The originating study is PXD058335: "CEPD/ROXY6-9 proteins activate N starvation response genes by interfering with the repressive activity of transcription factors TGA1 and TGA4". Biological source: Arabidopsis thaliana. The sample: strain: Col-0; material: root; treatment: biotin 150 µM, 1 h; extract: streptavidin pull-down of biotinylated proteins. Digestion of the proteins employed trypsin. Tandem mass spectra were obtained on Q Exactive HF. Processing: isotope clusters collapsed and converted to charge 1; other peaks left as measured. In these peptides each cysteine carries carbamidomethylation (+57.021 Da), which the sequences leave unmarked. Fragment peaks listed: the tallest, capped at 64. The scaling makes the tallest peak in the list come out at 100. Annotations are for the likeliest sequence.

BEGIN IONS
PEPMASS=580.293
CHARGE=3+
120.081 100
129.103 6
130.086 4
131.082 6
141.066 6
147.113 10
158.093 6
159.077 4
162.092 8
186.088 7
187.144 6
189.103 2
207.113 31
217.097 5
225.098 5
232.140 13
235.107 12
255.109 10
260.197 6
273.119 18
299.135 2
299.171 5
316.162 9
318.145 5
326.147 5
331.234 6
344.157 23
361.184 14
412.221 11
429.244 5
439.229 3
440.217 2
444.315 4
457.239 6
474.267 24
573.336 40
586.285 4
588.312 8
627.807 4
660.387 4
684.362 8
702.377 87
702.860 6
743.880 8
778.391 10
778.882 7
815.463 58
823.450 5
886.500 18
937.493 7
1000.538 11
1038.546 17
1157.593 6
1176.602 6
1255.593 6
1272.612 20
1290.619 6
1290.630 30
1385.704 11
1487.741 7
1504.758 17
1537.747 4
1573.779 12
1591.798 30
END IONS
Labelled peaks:
147.113 y1 +K
260.197 y2 +L
331.234 y3 +A
444.315 y4 +L
660.387 y6 +SE
823.450 y7 +Y
937.493 y8 +N
1038.546 y9 +T
588.312 y10 2+ +H
1290.630 y11 +N[+0.9840]
1504.758 y13 +TL
1591.798 y14 +S
235.107 b2 +FS
129.103 y1-H2O
130.086 y1-NH3
1157.593 y10-H2O
1272.612 y11-H2O
1385.704 y12-H2O
1487.741 y13-NH3
743.880 y13-H2O 2+
1573.779 y14-H2O
217.097 b2-H2O
318.145 b3-H2O
207.113 a2
120.081 immonium F
Call: FSTLN[+0.9840]HTNYSELALK
Match probability: 98%
Not ruled out: none found
Chemical formula: C78H119N19O26; Monoisotopic mass: 1737.8574 Da; Matched intensity: 44%; Neutral mass: 1737.857 Da; Order taken from the database: T3-L4, S10-E11